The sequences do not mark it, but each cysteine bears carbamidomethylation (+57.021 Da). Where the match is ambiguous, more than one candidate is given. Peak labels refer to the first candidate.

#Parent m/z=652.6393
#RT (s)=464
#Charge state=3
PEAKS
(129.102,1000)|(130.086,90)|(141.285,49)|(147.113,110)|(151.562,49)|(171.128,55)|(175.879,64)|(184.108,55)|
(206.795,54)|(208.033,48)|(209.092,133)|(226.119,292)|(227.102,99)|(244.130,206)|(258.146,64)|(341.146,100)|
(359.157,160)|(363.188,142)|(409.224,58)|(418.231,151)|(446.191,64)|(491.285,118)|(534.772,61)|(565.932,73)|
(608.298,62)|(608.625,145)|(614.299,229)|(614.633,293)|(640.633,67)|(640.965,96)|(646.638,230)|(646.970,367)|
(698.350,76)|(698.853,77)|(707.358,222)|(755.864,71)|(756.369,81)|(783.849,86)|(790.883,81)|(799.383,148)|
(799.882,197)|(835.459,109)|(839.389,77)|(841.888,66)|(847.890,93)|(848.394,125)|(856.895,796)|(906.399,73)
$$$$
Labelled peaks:
147.113,y_1
363.188,y_3
491.285,y_4
707.358,y_6
835.459,y_7
418.231,y_7 2+
698.350,y_12 2+
755.864,y_13 2+
799.383,y_14 2+
856.895,y_15 2+
614.299,y_16 3+
244.130,b_2
359.157,b_3
446.191,b_4
129.102,y_1-H2O
130.086,y_1-NH3
258.146,y_2-H2O
409.224,y_7-H2O 2+
790.883,y_14-NH3 2+
847.890,y_15-H2O 2+
848.394,y_15-NH3 2+
226.119,b_2-H2O
227.102,b_2-NH3
341.146,b_3-H2O
646.638,p-H2O 3+
646.970,p-NH3 3+
614.633,y_16 3+ isotope
698.853,y_12 2+ isotope
756.369,y_13 2+ isotope
799.882,y_14 2+ isotope
Assignment: DKDSDKSETDKSEKSEK - secure
Elemental formula: C77H130N22O37 | Calculated mass: 1954.8967 Da | Precursor error: -0.3 ppm | From protein: AT-rich interactive domain-containing protein 4A isoform X2 (LOC113504862, A0A7E5WQX1) | Taxon: Trichoplusia ni | Precursor neutral mass: 1954.896 Da | Residues whose order the peaks leave open: K6-D10, S12-E13, S15-E16

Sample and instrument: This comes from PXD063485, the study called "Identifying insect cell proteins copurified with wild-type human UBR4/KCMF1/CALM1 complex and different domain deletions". Taxonomy: Trichoplusia ni. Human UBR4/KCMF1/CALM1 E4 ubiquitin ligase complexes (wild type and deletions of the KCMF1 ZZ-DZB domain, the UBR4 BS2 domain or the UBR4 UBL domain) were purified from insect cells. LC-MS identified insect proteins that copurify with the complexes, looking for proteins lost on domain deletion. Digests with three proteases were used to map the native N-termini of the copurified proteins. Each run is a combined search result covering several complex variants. Experimental condition: strain: High Five cells; material: purified recombinant human UBR4/KCMF1/CALM1 complex with copurified insect proteins; extract: HisTrap affinity and size-exclusion purification. Proteins were cut into peptides with Asp-N. Spectra were acquired by HCD fragmentation; the instrument was Orbitrap Exploris 480.